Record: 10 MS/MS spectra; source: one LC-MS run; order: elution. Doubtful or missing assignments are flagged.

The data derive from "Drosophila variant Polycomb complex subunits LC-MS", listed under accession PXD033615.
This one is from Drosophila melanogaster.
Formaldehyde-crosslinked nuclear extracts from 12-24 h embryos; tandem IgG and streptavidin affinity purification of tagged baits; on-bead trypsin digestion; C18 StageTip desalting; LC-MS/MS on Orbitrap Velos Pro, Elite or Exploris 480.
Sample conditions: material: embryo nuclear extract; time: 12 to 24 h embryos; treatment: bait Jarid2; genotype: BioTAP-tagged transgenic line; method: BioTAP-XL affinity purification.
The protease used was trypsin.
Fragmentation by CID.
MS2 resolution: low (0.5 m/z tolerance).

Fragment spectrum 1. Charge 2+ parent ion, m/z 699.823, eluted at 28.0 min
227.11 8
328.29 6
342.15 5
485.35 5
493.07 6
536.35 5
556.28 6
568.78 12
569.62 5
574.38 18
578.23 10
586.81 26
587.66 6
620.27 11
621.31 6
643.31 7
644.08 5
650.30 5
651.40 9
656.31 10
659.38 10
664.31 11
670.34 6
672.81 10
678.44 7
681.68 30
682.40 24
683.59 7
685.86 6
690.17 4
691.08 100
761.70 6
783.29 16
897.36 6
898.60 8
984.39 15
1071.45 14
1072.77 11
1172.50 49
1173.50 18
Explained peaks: b2 = 227.11 | b3 = 328.29 | y9 2+ = 536.35 | y10 2+ = 586.81 | y5 = 620.27 | y11 2+ = 643.31 | prec-H2O 2+ = 691.08 | y6 = 783.29 | y7 = 897.36 | y8 = 984.39 | y9 = 1071.45 | y10 = 1172.50 | y10 isotope = 1173.50
Plausible peptides:
* LLTSSNYNDDEK (0.99)
Elemental formula: C58H91N15O25

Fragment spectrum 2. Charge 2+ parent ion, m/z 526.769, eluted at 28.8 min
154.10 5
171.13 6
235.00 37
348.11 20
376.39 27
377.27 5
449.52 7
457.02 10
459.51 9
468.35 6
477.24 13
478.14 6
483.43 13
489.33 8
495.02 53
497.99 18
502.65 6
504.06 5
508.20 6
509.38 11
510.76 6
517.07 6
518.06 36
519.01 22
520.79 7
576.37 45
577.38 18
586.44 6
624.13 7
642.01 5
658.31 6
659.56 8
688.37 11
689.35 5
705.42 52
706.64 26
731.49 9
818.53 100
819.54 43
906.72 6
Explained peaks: b2 = 235.00 | b3 = 348.11 | y3 = 376.39 | y3 isotope = 377.27 | b4 = 477.24 | y8 2+ = 483.43 | y4 = 489.33 | prec-H2O 2+ = 518.06 | y5 = 576.37 | y5 isotope = 577.38 | y6-NH3 = 688.37 | y6-NH3 isotope = 689.35 | y6 = 705.42 | y7 = 818.53 | y7 isotope = 819.54
Plausible peptides:
* SM(ox)LESITQK (0.99)
Elemental formula: C43H77N11O17S

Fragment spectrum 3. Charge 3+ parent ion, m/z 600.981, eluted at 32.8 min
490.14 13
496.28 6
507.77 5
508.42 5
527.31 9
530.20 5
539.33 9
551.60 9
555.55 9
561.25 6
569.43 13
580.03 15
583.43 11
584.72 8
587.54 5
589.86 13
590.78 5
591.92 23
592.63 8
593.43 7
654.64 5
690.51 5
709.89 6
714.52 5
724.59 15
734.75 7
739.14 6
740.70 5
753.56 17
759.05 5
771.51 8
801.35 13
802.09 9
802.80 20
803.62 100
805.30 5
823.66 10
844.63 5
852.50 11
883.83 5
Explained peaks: b9 2+ = 490.14 | y4 = 496.28 | b10 2+ = 539.33 | y13 2+ = 753.56 | y14 2+ = 802.80 | y15 2+ = 852.50
Plausible peptides:
* PVVTRPEAQVIDM(ox)SSR (0.80)

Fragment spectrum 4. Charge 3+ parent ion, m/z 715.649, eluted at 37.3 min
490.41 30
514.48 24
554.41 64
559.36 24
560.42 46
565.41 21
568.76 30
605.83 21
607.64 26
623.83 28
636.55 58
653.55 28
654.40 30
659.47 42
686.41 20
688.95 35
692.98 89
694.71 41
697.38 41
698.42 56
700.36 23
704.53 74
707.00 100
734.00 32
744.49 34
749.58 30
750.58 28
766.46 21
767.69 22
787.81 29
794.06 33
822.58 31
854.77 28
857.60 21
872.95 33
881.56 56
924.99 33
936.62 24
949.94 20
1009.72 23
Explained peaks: y4 = 554.41 | b10 2+ = 568.76 | b11-H2O 2+ = 623.83 | y5 = 653.55 | y11 2+ = 692.98 | y12 2+ = 749.58 | y6 = 766.46 | y14 2+ = 857.60 | y7 = 881.56 | y8 = 1009.72
Plausible peptides:
* TSQN(deam)SELNNM(ox)QDLVEDYK (0.35)
* TSQNSELNN(deam)M(ox)QDLVEDYK (0.20)
* TSQ(deam)NSELNNM(ox)QDLVEDYK (0.15)
* TSQNSELN(deam)NM(ox)QDLVEDYK (0.15)

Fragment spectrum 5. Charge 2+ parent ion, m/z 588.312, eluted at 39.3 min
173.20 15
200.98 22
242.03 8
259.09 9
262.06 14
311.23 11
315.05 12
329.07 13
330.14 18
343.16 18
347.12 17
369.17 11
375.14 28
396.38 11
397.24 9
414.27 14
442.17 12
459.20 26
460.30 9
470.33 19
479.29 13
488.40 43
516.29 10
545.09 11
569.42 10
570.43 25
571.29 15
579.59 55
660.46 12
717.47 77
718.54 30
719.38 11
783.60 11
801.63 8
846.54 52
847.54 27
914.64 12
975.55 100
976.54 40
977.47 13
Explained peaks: a2 = 173.20 | b2 = 200.98 | y2 = 262.06 | b3 = 330.14 | y3 = 375.14 | b4 = 459.20 | b4 isotope = 460.30 | y4-H2O = 470.33 | y4 = 488.40 | b5 = 516.29 | y10 2+ = 545.09 | b6-H2O = 569.42 | prec-H2O 2+ = 579.59 | y6 = 660.46 | y7 = 717.47 | y7 isotope = 718.54 | y8 = 846.54 | y8 isotope = 847.54 | b9 = 914.64 | y9 = 975.55 | y9 isotope = 976.54
Plausible peptides:
* SLEEGATLLDK (0.99)
Elemental formula: C50H86N12O20

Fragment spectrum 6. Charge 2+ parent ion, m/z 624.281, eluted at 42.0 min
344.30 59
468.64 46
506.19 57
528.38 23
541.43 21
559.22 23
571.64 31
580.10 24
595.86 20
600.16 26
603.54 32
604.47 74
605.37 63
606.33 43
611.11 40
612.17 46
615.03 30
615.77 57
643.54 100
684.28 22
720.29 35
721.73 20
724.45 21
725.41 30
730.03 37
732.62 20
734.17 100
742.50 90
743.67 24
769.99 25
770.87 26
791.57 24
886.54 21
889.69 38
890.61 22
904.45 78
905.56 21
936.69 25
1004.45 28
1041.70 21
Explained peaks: y3 = 344.30 | b5 = 506.19 | y5 = 528.38 | y11 2+ = 595.86 | prec-H2O 2+ = 615.77 | y6 = 643.54 | b7 = 720.29 | y7-H2O = 724.45 | y7 = 742.50 | y7 isotope = 743.67 | b8 = 791.57 | b9-H2O = 886.54 | y8 = 889.69 | y8 isotope = 890.61 | b9 = 904.45 | b9 isotope = 905.56 | y9 = 1004.45 | b10 = 1041.70
Plausible peptides:
* GDADFVDAIHTS (0.99)
Elemental formula: C53H78N14O21

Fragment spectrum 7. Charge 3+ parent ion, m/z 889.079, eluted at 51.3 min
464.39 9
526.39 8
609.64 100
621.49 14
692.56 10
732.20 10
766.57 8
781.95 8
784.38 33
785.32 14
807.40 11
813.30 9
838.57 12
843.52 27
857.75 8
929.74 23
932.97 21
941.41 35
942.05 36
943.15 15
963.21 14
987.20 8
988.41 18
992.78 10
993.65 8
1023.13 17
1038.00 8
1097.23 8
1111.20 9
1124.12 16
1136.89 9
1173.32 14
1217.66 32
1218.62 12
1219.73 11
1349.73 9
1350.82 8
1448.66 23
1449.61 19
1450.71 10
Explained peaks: y4 = 464.39 | y12 2+ = 609.64 | b7 = 784.38 | b7 isotope = 785.32 | y17 2+ = 807.40 | y20 2+ = 941.41 | y21 2+ = 1023.13 | y12 = 1217.66 | y12 isotope = 1218.62 | b14 = 1349.73 | b14 isotope = 1350.82 | b15 = 1448.66 | b15 isotope = 1449.61
Plausible peptides:
* SGDVDFYPN(deam)GPAAGVPGASNVVEAAM(ox)R (0.55)

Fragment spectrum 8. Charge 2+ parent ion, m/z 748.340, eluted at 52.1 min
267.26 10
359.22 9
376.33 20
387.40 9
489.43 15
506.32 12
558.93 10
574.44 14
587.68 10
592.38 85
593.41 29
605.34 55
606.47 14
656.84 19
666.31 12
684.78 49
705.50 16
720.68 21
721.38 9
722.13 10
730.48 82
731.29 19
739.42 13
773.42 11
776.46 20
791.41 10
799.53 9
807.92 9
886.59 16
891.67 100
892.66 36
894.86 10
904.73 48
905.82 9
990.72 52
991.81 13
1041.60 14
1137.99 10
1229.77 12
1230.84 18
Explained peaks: y2 = 267.26 | b4 = 359.22 | b5 = 506.32 | y5-H2O = 574.44 | y5 = 592.38 | y5 isotope = 593.41 | b6 = 605.34 | b6 isotope = 606.47 | y6 = 705.50 | prec-H2O 2+ = 739.42 | b8-H2O = 773.42 | y7 = 776.46 | b8 = 791.41 | b9-H2O = 886.59 | y8 = 891.67 | y8 isotope = 892.66 | b9 = 904.73 | b9 isotope = 905.82 | y9 = 990.72 | y9 isotope = 991.81 | b10 = 1041.60 | b12 = 1229.77
Plausible peptides:
* GDADFVDAIHTSTF (0.99)
Elemental formula: C66H94N16O24

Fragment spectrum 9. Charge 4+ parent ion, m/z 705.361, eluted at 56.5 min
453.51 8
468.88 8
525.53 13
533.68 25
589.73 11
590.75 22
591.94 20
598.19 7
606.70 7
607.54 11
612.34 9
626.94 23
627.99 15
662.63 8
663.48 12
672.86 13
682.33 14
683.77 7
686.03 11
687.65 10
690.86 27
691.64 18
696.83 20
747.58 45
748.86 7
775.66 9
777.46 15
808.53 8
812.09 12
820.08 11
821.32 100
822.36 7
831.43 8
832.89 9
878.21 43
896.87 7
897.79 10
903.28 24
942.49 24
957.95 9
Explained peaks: y7 2+ = 453.51 | b8 2+ = 468.88 | b10 2+ = 589.73 | y10 2+ = 626.94 | b11 2+ = 663.48 | y11 2+ = 690.86 | y12 2+ = 747.58 | y6 = 777.46 | b7 = 808.53 | y13 2+ = 821.32 | y15 2+ = 942.49 | b16 2+ = 957.95
Plausible peptides:
* LN(deam)GHQQEQELFLQAFEKPTQIYR (0.65)
* LNGHQQ(deam)EQELFLQAFEKPTQIYR (0.05)
* LNGHQ(deam)QEQELFLQAFEKPTQIYR (0.05)

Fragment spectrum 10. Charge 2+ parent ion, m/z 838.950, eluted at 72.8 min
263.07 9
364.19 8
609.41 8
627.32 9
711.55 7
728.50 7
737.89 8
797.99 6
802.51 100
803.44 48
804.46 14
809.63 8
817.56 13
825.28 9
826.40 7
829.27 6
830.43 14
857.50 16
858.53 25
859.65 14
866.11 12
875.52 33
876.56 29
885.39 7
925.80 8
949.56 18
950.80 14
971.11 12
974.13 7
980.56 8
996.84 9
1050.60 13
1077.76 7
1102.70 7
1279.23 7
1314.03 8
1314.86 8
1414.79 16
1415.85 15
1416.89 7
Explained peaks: y2 = 263.07 | y3 = 364.19 | b6-H2O = 609.41 | b6 = 627.32 | b7-NH3 = 711.55 | b7 = 728.50 | y7 = 802.51 | y7 isotope = 803.44 | b8-H2O = 857.50 | b8-NH3 = 858.53 | b8-NH3 isotope = 859.65 | b8 = 875.52 | y8 = 949.56 | y9 = 1050.60 | b13 = 1414.79 | b13 isotope = 1415.85
Plausible peptides:
* SIAQNLTFPELVTPF (0.90)
Elemental formula: C79H121N17O23